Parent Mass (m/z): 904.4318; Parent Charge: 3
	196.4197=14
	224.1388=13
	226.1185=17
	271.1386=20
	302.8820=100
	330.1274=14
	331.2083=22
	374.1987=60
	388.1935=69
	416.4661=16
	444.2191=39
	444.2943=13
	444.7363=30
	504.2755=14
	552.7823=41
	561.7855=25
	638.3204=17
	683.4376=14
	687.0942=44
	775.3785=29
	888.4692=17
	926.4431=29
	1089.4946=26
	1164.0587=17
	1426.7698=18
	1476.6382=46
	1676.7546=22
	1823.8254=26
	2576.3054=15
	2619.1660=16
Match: RSEAPPHIFSISDNAYQYMLTDR [firm]
Theoretical neutral mass: 2710.2809 Da | Mass error: -2.7 ppm | Explained intensity: 53% | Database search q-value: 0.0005
Ion assignments: {"388.1935": "b7^2", "1476.6382": "y12", "552.7823": "b10-18^2", "444.2191": "b4", "444.7363": "b8^2", "926.4431": "y7", "775.3785": "b7", "1089.4946": "y8", "1823.8254": "y15", "561.7855": "b10^2", "1676.7546": "y14", "271.1386": "b5^2", "888.4692": "b8", "638.3204": "b6", "504.2755": "y4"}

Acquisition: Sample species: Mus musculus. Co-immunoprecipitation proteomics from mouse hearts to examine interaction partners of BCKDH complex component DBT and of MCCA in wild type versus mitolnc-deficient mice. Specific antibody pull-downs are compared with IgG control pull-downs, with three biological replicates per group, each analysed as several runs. Sample details: treatment: anti-DBT antibody pull-down. Protein cleavage by trypsin. MS/MS on Q Exactive, fragmentation by HCD.